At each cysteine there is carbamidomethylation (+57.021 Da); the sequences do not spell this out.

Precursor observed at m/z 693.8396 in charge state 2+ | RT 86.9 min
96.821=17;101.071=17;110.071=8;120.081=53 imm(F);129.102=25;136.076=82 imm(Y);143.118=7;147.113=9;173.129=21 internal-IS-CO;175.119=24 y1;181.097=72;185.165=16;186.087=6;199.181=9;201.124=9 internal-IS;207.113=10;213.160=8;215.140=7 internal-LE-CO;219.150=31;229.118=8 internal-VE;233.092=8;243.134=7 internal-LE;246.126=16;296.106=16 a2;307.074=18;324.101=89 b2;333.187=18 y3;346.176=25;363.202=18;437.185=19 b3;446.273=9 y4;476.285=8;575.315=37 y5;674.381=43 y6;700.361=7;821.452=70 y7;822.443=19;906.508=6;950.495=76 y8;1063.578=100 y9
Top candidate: YCLEFVEISAR - 0.99
Modifications: only the fixed ones
Precursor error: -0.2 ppm
Matched intensity: 66%
Bond coverage: 8 of 10
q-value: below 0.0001
Precursor neutral mass: 1385.665 Da

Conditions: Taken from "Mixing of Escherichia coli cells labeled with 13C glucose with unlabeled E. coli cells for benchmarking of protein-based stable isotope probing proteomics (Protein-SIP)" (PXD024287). The sample was sourced from Escherichia coli. Sample details: strain: K-12; material: cell pellet; medium: M9 minimal medium with glucose. The protein sample was treated with trypsin for digestion. Run on Q Exactive Plus, fragmented with HCD.